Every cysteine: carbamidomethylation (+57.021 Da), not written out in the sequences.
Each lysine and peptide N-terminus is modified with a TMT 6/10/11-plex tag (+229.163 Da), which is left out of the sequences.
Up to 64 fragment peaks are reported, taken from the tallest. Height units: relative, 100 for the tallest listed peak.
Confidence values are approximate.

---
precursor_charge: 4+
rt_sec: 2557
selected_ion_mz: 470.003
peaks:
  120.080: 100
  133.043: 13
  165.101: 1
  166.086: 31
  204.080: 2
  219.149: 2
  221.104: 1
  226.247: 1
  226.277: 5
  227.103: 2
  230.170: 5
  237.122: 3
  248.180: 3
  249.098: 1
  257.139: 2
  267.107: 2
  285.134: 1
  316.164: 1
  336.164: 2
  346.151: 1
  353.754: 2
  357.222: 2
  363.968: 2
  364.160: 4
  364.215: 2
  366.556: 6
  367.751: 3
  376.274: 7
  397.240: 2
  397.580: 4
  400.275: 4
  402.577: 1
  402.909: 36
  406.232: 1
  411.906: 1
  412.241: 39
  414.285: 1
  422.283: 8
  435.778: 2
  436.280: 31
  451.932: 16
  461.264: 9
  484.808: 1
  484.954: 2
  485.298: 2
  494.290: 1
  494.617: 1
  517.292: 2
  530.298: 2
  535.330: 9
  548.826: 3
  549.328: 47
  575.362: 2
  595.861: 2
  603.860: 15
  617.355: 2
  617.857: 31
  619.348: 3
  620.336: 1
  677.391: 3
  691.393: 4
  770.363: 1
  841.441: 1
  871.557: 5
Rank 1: KFHPEHFVCAF [very high, 99%]
PTMs: only the fixed ones
Monoisotopic mass: 1875.9860 Da
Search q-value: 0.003
Specificity: one end was not made by the enzyme
Residues whose order the peaks leave open: K1-F2
Identified fragments: imm(F) = 120.08, imm(C(cam)) = 133.04, y1 = 166.09, int PE = 227.10, whole tag = 230.17, y2 = 237.12, int EH-H2O = 249.10, int FH-CO = 257.14, int EH = 267.11, int FH = 285.13, int HPE-H2O = 346.15, int HPE = 364.16, b5+++ = 366.56, b2++ = 367.75, b6+++ = 412.24, b3++ = 436.28, b7+++ = 461.26, b4++ = 484.81, b8+++ = 494.29, b5++ = 549.33, b6++ = 617.86, b7++ = 691.39, b3 = 871.56

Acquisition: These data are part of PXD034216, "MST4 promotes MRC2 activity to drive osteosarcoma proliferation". The sample was taken from Homo sapiens. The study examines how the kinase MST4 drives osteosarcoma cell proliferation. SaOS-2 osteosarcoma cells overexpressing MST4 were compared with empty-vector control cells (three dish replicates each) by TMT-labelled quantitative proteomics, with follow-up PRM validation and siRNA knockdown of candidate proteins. Experimental condition: strain: SaOS-2; material: osteosarcoma cells; tmt mix: MST4 overexpression and empty vector control, three replicates each. The enzyme used for digestion was trypsin. Mass spectrometer Orbitrap Fusion, fragmentation HCD.